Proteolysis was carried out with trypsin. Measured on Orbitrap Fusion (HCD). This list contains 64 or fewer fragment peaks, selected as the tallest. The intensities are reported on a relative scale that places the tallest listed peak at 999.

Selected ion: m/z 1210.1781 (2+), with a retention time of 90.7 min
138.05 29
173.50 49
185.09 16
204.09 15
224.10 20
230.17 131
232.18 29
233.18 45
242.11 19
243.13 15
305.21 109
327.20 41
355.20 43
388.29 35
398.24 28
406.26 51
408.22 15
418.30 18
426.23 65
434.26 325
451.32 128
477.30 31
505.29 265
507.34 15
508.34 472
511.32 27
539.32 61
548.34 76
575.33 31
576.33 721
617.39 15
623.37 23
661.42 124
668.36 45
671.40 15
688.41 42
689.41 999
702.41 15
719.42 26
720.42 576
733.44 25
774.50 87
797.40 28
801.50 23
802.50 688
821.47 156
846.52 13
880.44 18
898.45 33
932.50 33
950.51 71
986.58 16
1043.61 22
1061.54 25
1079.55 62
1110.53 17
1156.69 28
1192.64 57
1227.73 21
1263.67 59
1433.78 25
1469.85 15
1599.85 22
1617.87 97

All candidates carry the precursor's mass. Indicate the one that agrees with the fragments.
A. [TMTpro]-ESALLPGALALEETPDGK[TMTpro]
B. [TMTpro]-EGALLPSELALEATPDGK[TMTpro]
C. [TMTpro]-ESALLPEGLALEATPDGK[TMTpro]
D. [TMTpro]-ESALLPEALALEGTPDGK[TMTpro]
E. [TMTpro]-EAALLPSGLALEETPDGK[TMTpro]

Select E ([TMTpro]-EAALLPSGLALEETPDGK[TMTpro]).

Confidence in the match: firm
Fragment assignments:
185.09,internal PS
224.10,internal PSG-H2O
242.11,internal PSG
243.13,internal LE
305.21,tag ion
355.20,internal LPSG
406.26,a1
426.23,internal PSGLA
434.26,b1
451.32,y1
477.30,a2
505.29,b2
508.34,y2
539.32,internal PSGLAL
548.34,a3
576.33,b3
623.37,y3
661.42,a4
671.40,b4-H2O
689.41,b4
702.41,y4-H2O
720.42,y4
774.50,a5
802.50,b5
821.47,y5
932.50,y6-H2O
950.51,y6
986.58,b7
1043.61,b8
1061.54,y7-H2O
1079.55,y7
1156.69,b9
1192.64,y8
1227.73,b10
1263.67,y9
1433.78,y11
1469.85,b12
1599.85,y13-H2O
1617.87,y13